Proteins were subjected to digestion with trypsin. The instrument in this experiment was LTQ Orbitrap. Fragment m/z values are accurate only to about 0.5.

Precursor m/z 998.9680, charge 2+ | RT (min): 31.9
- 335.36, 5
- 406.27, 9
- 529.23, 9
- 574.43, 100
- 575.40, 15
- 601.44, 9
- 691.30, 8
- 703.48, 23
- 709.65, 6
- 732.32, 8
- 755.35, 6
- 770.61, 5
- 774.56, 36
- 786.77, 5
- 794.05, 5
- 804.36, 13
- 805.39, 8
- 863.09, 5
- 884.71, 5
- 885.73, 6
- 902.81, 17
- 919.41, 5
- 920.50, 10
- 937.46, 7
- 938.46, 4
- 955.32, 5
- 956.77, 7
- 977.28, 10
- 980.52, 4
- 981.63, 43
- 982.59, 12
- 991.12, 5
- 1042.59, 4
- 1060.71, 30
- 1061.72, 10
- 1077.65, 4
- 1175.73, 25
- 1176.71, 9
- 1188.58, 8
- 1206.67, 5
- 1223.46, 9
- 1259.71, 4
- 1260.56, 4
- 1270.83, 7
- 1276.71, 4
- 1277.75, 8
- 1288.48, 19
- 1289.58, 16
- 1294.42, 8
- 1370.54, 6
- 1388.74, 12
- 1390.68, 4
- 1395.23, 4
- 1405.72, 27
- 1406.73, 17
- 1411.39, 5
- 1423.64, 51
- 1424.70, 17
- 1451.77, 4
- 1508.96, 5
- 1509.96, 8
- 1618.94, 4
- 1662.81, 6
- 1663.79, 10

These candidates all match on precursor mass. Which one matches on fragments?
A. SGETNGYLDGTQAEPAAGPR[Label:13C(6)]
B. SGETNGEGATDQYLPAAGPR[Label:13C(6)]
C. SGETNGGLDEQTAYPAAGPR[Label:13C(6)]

A, namely SGETNGYLDGTQAEPAAGPR[Label:13C(6)]. Totals of matched b and y ions: 19 for A, 10 for B and 10 for C.

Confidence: 99%
Peak annotations: {"574.43": "y6", "1423.64": "b14", "774.56": "y8", "1060.71": "y11", "1405.72": "b14-H2O", "1175.73": "y12", "703.48": "y7", "1288.48": "y13", "902.81": "y9", "1424.70": "b14 iso1", "1289.58": "y13 iso1", "575.40": "y6 iso1", "804.36": "b8-H2O", "920.50": "b9-NH3", "1061.72": "y11 iso1", "406.27": "y4", "529.23": "b6-NH3", "1223.46": "b12", "1176.71": "y12 iso1", "1277.75": "b13-NH3", "1294.42": "b13", "691.30": "b7-H2O", "1270.83": "y13-H2O", "937.46": "b9", "1662.81": "b17", "335.36": "y3", "1206.67": "b12-NH3", "919.41": "b9-H2O", "884.71": "y9-H2O", "1508.96": "y15", "1042.59": "y11-H2O", "1276.71": "b13-H2O", "938.46": "b9 iso1", "1077.65": "b11-H2O", "1451.77": "y14"}